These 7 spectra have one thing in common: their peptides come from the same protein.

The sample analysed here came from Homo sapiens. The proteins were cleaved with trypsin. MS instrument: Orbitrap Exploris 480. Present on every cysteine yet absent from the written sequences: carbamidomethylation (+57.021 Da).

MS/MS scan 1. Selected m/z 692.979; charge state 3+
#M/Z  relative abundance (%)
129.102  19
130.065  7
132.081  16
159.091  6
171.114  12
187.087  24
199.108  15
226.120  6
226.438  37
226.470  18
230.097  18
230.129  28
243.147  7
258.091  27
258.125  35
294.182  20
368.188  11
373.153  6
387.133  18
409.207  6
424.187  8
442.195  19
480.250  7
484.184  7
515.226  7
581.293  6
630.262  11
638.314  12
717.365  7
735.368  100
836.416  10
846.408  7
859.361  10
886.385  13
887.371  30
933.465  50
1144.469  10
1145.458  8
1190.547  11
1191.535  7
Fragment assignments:
mz,ion
735.368,y7
933.465,y9
258.125,b2
887.371,b7
230.129,a2
258.091,PC internal
294.182,y2
442.195,PGTAD internal
129.102,y1-18
230.097,PC-28 internal
387.133,PCE internal
199.108,PT internal
171.114,PT-28 internal
638.314,y6
368.188,y7^2
1190.547,y11
1144.469,b9
836.416,y8
717.365,y7-18
480.250,y4
515.226,KPCE internal
484.184,PCEP internal
581.293,y5
159.091,immonium W
409.207,y3
373.153,b3
First choice: AWN[+0.9840]KPCEPCPTPGTADFK - fairly confident

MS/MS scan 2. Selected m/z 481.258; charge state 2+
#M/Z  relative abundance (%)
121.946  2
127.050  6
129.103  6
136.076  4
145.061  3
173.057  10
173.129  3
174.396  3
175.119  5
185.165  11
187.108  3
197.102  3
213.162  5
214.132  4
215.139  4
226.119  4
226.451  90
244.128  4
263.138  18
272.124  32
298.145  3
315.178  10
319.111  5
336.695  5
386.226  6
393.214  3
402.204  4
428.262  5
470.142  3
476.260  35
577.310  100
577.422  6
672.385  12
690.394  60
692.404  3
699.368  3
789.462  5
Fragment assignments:
mz,ion
577.310,y5
690.394,y6
476.260,y4
272.124,b3
263.138,y2
672.385,y6-18
185.165,VL-28 internal
315.178,TGR internal
173.057,b2
386.226,y7-18^2
789.462,y7
336.695,y6-18^2
428.262,LTGR internal
213.162,VL internal
215.139,LT internal
244.128,a3
145.061,a2
First choice: GDVLTGRPF - confident

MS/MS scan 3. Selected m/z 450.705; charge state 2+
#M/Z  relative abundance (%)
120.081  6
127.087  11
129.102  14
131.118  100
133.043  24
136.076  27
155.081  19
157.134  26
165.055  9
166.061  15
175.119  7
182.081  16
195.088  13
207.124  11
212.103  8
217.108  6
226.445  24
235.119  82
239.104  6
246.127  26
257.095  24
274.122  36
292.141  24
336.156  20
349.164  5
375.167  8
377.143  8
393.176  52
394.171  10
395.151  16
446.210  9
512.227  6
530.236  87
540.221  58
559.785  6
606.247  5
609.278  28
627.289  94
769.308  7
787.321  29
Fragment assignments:
mz,ion
627.289,y6
530.236,y5
235.119,PH internal
393.176,y4
274.122,b2
787.321,y7
136.076,immonium Y
246.127,a2
292.141,PHG internal
133.043,immonium C(cam)
336.156,y3
155.081,GP internal
182.081,y1
395.151,CPH internal
195.088,HG internal
127.087,GP-28 internal
207.124,PH-28 internal
375.167,y4-18
212.103,GPG internal
239.104,y2
349.164,HGPG internal
First choice: ICPHGPGY - confident

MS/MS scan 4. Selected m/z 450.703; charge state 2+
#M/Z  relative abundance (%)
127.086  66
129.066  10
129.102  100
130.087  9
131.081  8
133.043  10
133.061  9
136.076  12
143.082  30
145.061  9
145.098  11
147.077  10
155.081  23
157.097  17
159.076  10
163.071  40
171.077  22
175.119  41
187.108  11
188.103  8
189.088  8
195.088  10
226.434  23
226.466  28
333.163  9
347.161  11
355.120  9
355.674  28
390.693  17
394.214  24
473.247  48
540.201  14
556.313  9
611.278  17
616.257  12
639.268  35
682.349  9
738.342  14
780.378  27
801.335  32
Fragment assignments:
mz,ion
129.102,a2
163.071,y2
639.268,b6
801.335,y8
611.278,a6
157.097,b2
738.342,b7
616.257,y6
133.043,immonium C(cam)
355.120,GHC internal
145.061,y2-18
First choice: VGQGHCVSG - confident

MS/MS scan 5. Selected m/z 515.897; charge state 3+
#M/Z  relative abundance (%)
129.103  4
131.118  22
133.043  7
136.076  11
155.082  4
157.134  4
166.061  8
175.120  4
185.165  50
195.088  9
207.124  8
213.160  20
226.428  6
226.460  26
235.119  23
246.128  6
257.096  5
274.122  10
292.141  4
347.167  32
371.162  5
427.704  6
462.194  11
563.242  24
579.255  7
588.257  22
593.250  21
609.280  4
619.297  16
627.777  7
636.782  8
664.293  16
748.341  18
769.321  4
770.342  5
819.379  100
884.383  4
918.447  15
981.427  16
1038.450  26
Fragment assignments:
mz,ion
347.167,y3
1038.450,y10
563.242,y5
588.257,y11^2
664.293,y6
981.427,y9
462.194,y4
136.076,immonium Y
274.122,b2
636.782,y12^2
133.043,immonium C(cam)
579.255,y11-18^2
627.777,y12-18^2
246.128,a2
292.141,PHG internal
609.280,PHGPGY internal
884.383,y8
First choice: ICPHGPGYTTDGRD - confident

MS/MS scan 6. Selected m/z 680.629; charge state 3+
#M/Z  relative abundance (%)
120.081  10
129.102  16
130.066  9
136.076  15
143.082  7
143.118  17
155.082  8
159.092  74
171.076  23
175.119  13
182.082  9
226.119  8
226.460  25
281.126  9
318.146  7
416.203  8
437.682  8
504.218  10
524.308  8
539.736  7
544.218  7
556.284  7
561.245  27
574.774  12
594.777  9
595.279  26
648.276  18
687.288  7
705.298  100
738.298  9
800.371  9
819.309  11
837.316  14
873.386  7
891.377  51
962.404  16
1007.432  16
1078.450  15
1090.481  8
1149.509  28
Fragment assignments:
mz,ion
705.298,y6
159.092,immonium W
891.377,y7
1149.509,b11
561.245,y4
648.276,y5
1007.432,b9
837.316,b7
175.119,y1
819.309,b7-18
504.218,b9^2
281.126,y4^2
437.682,y7-17^2
1090.481,y10
143.082,AA internal
544.218,y4-17
539.736,b10^2
687.288,y6-18
First choice: KSECCATLGAAWGSPCER - confident

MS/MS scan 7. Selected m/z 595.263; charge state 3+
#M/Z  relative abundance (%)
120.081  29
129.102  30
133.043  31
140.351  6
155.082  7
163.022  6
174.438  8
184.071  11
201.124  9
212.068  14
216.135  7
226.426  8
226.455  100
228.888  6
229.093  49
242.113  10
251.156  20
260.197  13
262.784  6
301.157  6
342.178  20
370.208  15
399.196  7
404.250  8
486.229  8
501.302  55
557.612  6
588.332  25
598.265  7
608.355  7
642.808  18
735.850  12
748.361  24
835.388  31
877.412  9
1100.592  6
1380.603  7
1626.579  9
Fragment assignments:
mz,ion
501.302,y5
229.093,b2
133.043,immonium C(cam)
120.081,immonium F
588.332,y6
748.361,y7
251.156,y5^2
342.178,b3
370.208,PGSK internal
212.068,b2-17
260.197,y2
242.113,SPG internal
877.412,y8
404.250,y4
486.229,b5
216.135,SK internal
399.196,b4
155.082,PG internal
First choice: NNLGSFNCECSPGSKL - confident

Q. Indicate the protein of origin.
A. Fibrillin-2 (FBN2, P35556).